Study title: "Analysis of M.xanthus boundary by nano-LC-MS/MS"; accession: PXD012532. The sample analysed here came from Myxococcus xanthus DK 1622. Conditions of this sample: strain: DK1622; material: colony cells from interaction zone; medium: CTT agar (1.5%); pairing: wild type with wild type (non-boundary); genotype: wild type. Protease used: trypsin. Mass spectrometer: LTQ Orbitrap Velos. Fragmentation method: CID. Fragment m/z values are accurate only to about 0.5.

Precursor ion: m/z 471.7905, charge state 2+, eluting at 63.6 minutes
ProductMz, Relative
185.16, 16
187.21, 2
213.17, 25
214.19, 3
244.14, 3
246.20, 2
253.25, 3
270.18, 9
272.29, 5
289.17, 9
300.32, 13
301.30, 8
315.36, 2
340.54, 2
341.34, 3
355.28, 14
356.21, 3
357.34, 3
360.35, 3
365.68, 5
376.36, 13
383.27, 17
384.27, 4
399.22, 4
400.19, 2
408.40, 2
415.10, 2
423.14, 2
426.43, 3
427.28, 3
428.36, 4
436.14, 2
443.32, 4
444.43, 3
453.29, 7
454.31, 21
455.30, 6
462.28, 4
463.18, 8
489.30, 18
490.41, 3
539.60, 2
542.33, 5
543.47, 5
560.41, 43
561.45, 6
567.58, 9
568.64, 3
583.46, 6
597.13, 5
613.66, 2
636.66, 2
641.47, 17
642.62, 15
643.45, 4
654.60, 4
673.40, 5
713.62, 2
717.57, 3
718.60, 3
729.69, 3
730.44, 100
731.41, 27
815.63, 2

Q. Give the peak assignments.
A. 289.17: y3, 376.36: y4, 489.30: y5, 560.41: y6, 673.40: y7, 730.44: y8, 213.17: b2, 270.18: b3, 383.27: b4, 454.31: b5, 542.33: y6-H2O, 185.16: a2, 355.28: a4, 384.27: b4 iso1, 455.30: b5 iso1, 490.41: y5 iso1, 561.45: y6 iso1, 731.41: y8 iso1

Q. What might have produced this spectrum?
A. VLGIALSGGR (prob. 0.99)